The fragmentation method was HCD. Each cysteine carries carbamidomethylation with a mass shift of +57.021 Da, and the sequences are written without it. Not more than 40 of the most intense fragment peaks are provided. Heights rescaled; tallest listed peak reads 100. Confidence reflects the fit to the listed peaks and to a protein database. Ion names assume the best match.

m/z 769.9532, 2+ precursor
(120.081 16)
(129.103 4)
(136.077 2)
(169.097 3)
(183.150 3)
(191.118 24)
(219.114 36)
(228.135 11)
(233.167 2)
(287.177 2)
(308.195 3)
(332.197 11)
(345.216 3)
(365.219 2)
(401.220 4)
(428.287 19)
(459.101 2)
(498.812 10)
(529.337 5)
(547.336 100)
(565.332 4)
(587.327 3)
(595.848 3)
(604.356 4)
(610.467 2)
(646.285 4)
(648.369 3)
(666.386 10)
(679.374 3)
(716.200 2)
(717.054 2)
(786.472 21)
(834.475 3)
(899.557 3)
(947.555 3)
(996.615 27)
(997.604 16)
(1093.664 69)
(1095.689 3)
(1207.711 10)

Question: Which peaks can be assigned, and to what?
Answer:
120.081: imm. F
129.103: y1-H2O
169.097: internal PA
191.118: a2
219.114: b2
228.135: internal IN
308.195: internal PPI
332.197: b3
365.219: internal PPIG
428.287: y4
498.812: y10^2
529.337: y5
547.336: y11^2
565.332: internal PPIGTV
595.848: y12-NH3^2
604.356: y12^2
786.472: y8
899.557: y9
996.615: y10
1093.664: y11
1207.711: y12

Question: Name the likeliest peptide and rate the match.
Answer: AFINPPIGTVTPALK (confidence 0.99)

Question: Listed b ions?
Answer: b2 and b3.

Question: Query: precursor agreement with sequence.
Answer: The mass error is +3.3 ppm, as the calculated m/z is 769.9507.

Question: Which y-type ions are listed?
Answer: y4, y5, y8, y9, y10, y11 and y12.